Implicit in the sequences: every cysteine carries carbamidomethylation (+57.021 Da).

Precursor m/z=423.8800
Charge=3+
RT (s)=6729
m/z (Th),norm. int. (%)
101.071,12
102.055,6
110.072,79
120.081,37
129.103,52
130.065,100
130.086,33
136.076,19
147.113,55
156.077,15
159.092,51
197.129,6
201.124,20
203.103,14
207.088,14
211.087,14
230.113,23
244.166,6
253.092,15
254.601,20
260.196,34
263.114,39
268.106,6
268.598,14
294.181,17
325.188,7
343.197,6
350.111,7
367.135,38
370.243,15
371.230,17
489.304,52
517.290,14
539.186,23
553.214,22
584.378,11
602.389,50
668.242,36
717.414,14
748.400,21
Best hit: HDNWDLTQLK (99%)
Modifications: none; Formula: C56H84N16O18; Precursor mass error: +2.5 ppm; Backbone bonds with an ion: 7 of 9; From protein: Serum paraoxonase/lactonase 3 (PON3, Q15166); Protein positions: 250-259; Residues the ladder does not order: H1-D2, T7-Q8
Ion assignments: 110.072 [H immonium], 147.113 [y1], 489.304 [y4], 129.103 [y1-H2O], 159.092 [W immonium], 602.389 [y5], 367.135 [b3], 668.242 [b5], 260.196 [y2], 130.086 [y1-NH3], 230.113 [internal TQ], 553.214 [b4], 371.230 [y3-NH3], 253.092 [b2], 370.243 [y3-H2O], 268.598 [b4-NH3 2+], 717.414 [y6], 101.071 [Q immonium], 584.378 [y5-H2O], 350.111 [b3-NH3], 325.188 [internal LTQ-H2O], 343.197 [internal LTQ], 268.106 [b4-H2O 2+]

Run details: Sample organism: Homo sapiens. Conditions of this sample: method: Q Exactive, LC-MS/MS. The proteins were cleaved with trypsin. These are HCD spectra.